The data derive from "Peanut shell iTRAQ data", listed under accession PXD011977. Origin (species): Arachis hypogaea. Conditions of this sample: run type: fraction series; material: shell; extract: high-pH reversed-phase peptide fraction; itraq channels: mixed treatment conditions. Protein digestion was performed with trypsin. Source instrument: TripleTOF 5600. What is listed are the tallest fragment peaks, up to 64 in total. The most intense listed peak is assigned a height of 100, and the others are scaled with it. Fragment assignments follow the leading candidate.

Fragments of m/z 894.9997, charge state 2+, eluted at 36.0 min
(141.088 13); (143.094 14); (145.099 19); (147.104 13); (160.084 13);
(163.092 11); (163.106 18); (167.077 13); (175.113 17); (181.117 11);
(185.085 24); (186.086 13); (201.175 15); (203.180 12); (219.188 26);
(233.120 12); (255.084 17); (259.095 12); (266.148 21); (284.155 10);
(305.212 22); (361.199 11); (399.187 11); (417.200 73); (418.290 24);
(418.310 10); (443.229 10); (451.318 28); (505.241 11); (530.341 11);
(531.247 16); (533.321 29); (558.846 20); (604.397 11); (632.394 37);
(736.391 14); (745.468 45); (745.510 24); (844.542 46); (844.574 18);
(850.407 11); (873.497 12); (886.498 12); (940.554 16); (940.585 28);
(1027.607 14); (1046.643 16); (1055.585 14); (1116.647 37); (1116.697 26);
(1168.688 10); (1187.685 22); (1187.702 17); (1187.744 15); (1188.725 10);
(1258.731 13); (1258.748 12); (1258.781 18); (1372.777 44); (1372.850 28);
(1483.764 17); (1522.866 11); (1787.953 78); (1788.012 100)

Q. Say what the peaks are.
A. 417.200 y4 | 531.247 y5 | 418.290 b1 | 533.321 b2 | 632.394 b3 | 745.468 b4 | 844.542 b5 | 1116.647 b8 | 1187.702 b9 | 1258.731 b10 | 1372.777 b11 | 399.187 y4-18 | 1027.607 b7-18 | 604.397 a3 | 305.212 intact tag

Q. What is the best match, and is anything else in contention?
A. [iTRAQ8plex]-IDVIVSNAAANPSVD
ID confidence: 99%

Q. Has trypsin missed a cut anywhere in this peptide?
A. No missed cleavages.

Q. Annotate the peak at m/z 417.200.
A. What appears at m/z 417.200 is y4, namely the last 4 residues (PSVD), charge 1+.

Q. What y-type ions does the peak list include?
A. y4 and y5.

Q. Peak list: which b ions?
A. b1, b2, b3, b4, b5, b8, b9, b10 and b11.